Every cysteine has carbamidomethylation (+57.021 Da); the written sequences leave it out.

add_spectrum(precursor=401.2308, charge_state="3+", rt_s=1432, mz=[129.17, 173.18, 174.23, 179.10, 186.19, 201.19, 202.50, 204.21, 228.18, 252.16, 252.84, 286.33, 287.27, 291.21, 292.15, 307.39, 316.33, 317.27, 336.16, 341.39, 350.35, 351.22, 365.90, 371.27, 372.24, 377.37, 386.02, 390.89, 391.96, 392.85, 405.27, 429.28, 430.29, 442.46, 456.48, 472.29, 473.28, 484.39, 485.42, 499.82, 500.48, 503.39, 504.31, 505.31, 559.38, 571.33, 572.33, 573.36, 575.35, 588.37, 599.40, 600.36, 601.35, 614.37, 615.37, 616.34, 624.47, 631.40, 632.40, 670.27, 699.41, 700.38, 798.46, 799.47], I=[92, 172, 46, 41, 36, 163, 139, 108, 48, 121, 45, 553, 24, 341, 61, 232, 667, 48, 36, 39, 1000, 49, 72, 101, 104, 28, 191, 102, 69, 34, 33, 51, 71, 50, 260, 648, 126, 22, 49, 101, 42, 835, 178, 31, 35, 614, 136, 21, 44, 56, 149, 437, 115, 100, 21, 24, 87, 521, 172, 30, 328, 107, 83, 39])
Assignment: KDDIVQVISGK, confident, 99%
Modifications: none
Calculated mass: 1200.6714 Da
Error: -0.7 ppm
Explained intensity: 73%
Bonds covered: 6 of 10
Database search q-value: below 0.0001
Protein's organism: Eubacterium limosum
Precursor neutral mass: 1200.671 Da
Order not shown by the fragments: K1-I4, G10-K11
Annotation:
m/z 129.17: y1-H2O
m/z 186.19: y2-H2O
m/z 204.21: y2
m/z 252.16: y5 2+
m/z 286.33: b5 2+
m/z 291.21: y3
m/z 307.39: y6-H2O 2+
m/z 316.33: y6 2+
m/z 350.35: b6 2+
m/z 365.90: y7 2+
m/z 390.89: b7-H2O 2+
m/z 456.48: b8 2+
m/z 472.29: b4
m/z 473.28: b4 isotope
m/z 499.82: b9 2+
m/z 503.39: y5
m/z 504.31: y5 isotope
m/z 571.33: b5
m/z 572.33: b5 isotope
m/z 614.37: y6-NH3
m/z 615.37: y6-NH3 isotope
m/z 631.40: y6
m/z 632.40: y6 isotope
m/z 699.41: b6
m/z 700.38: b6 isotope
m/z 798.46: b7
m/z 799.47: b7 isotope

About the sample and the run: Sample origin: Eubacterium limosum. Experimental condition: strain: ATCC 8486; material: cells; medium: defined medium with 50 mM proline betaine; treatment: growth substrate proline betaine. The proteins had been digested by trypsin. The mass spectrometer used for acquisition was Orbitrap Fusion. MS2 resolution: low (0.5 m/z tolerance).